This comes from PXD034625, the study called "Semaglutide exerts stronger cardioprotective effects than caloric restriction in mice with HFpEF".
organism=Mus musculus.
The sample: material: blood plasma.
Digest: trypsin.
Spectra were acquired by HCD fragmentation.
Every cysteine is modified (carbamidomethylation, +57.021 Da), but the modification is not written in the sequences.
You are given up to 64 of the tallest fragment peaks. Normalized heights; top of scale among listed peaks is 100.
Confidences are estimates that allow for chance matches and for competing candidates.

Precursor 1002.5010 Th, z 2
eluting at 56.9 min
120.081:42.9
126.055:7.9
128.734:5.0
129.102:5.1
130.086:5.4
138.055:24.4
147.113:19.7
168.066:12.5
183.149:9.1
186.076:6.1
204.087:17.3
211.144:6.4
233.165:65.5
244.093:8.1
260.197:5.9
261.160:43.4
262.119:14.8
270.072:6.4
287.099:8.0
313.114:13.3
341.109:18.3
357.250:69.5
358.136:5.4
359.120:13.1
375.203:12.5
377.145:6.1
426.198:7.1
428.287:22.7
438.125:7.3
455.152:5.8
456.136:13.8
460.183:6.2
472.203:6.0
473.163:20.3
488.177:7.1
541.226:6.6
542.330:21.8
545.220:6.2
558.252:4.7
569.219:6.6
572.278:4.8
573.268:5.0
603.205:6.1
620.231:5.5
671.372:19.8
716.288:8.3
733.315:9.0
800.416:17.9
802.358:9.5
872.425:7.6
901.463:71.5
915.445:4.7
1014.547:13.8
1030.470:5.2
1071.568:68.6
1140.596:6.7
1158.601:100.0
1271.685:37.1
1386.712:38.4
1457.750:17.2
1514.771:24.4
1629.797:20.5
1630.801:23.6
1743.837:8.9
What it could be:
#1 IFNS(+27.99)GADLSGITEENAPLK | high
Chemical formula: C87H138N22O32 | Calculated monoisotopic mass: 2002.9848 Da | Bond coverage: 17 of 18 | From protein: Alpha-1-antitrypsin 1-5 (Serpina1e, Q00898) | Protein positions: 329-347 | Taxon: Mus musculus | Observed mass: 2002.987 Da
Ion assignments:
- y1, 147.113
- y2, 260.197
- y3, 357.250
- y4, 428.287
- y5, 542.330
- y6, 671.372
- y7, 800.416
- y8, 901.463
- y9, 1014.547
- y10, 1071.568
- y11, 1158.601
- y12, 1271.685
- y13, 1386.712
- y14, 1457.750
- y15, 1514.771
- y16, 1629.797
- y17, 1743.837
- y17++, 872.425
- b2, 261.160
- b3, 375.203
- b7, 733.315
- y1-H2O, 129.102
- y1-NH3, 130.086
- y11-H2O, 1140.596
- b7-NH3, 716.288
- a2, 233.165
- int(PL-CO), 183.149
- int(PL), 211.144
- int(EN), 244.093
- int(FN), 262.119
- int(NS(+27.99)G), 287.099
- int(NS(+27.99)GA), 358.136
- int(S(+27.99)GAD), 359.120
- int(FNS(+27.99)), 377.145
- F immonium, 120.081
- y16 13C, 1630.801